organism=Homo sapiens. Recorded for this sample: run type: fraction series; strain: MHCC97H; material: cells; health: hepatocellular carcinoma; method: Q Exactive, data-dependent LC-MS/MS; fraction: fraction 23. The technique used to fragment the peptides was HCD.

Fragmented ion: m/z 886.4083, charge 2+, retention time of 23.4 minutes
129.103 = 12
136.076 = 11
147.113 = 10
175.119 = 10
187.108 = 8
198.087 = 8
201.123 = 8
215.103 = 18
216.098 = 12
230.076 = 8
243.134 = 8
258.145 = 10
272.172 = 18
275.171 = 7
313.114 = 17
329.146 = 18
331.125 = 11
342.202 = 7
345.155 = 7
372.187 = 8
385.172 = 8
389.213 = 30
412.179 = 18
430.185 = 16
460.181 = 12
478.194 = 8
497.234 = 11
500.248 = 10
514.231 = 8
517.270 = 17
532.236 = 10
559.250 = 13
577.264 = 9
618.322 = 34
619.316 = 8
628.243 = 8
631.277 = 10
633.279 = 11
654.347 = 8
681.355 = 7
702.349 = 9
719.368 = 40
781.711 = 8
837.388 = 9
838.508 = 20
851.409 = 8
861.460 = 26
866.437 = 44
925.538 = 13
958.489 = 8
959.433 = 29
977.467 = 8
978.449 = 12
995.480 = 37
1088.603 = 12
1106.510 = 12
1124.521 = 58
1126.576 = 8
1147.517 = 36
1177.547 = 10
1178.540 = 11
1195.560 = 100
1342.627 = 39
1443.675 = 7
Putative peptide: VDNTFAEEFTTQNQK, probability 99%
Calculated monoisotopic mass: 1770.8061 Da
Mass error: -2.3 ppm
Matched intensity: 66%
Cleavages seen: 13 of 14
Precursor neutral mass: 1770.802 Da
Peaks accounted for: 1195.56 y10, 1124.52 y9, 866.44 y7, 719.37 y6, 1342.63 y11, 995.48 y8, 618.32 y5, 389.21 y3, 412.18 b4-H2O, 215.10 b2, 329.15 b3, 517.27 y4, 313.11 int(DNT-H2O), 559.25 b5-H2O, 129.10 y1-H2O, 978.45 y8-NH3, 216.10 int(NT), 1106.51 y9-H2O, 331.13 int(DNT), 1178.54 y10-NH3, 147.11 y1, 500.25 y4-NH3, 258.15 y2-NH3, 631.28 b6-NH3, 1177.55 y10-H2O, 577.26 b5, 702.35 y6-NH3, 187.11 a2, 230.08 int(DN), 977.47 y8-H2O, 478.19 int(DNTF), 372.19 y3-NH3, 198.09 int(NT-H2O), 1443.68 y12, 275.17 y2